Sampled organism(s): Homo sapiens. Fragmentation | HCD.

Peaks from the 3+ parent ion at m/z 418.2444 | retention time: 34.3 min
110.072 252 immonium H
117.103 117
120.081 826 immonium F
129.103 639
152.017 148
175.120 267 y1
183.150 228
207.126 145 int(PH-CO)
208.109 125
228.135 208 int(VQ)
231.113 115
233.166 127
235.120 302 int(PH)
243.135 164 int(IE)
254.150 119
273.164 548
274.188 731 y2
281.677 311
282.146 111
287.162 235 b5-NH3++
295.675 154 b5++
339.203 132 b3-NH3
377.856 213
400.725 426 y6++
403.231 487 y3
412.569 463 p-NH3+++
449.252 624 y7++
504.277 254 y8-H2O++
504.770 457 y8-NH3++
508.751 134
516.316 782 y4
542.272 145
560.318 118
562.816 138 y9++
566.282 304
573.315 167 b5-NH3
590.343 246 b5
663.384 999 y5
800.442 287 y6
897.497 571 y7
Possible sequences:
1. KVQPHFIEVR, probability 99%
PTMs: none
Calculated monoisotopic mass: 1251.7088 Da
Mass error: +2.1 ppm
Cleavages seen: 8 of 9
Protein: Protocadherin alpha-C2 (PCDHAC2, Q9Y5I4)
Residues: 773-782
Species: Homo sapiens
Precursor neutral mass: 1251.711 Da
Residues the ladder does not order: V2-Q3